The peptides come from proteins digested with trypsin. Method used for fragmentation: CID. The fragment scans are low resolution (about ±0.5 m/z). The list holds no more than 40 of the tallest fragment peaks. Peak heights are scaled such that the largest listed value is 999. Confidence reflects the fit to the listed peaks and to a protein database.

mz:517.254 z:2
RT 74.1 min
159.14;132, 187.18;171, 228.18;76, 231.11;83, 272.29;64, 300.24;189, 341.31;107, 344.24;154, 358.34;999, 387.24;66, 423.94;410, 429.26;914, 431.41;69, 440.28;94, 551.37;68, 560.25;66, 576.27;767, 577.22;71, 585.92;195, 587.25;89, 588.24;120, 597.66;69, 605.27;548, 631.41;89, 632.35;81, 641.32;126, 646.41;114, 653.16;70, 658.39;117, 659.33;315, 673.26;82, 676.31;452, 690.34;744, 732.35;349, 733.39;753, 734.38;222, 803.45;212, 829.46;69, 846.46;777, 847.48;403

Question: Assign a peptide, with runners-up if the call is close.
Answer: DDLNFAPNK
Estimated confidence: 99%
Other possibilities: -

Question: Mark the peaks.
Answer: 358.34 (y3), 429.26 (y4), 576.27 (y5), 690.34 (y6), 803.45 (y7), 231.11 (b2), 344.24 (b3), 605.27 (b5), 676.31 (b6), 673.26 (y6-NH3), 440.28 (b4-H2O), 587.25 (b5-H2O), 588.24 (b5-NH3), 658.39 (b6-H2O), 659.33 (b6-NH3), 577.22 (y5 13C)

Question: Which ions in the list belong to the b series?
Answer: b2, b3, b5 and b6.